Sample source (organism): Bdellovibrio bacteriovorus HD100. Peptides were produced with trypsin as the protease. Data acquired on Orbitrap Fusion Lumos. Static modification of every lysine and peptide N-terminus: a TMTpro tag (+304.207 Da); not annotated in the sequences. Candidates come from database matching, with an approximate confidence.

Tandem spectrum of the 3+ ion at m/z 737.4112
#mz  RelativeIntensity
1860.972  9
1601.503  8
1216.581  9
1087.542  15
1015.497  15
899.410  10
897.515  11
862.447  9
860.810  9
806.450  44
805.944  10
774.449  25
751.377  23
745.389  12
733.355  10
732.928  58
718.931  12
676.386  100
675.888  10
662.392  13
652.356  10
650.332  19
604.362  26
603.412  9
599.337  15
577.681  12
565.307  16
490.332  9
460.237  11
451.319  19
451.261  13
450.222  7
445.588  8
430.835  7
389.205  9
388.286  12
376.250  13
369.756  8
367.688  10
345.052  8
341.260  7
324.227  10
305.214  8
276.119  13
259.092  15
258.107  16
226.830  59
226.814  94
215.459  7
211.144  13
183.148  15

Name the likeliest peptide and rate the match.
ALDEEGKLM(+15.99)PLLQE
Confidence: high, 99%

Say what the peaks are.
258.107: y_2-H2O
259.092: y_2-NH3
276.119: y_2
305.214: intact tag
324.227: PLL internal
376.250: b_1
389.205: y_3
599.337: y_5
603.412: GKL internal
604.362: b_3
676.386: b_7^2
732.928: b_8^2
806.450: b_9^2
862.447: b_5

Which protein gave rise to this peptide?
Glutaredoxin (grxC, Q6MNE8), residues 85 to 98.

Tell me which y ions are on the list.
y2, y3 and y5.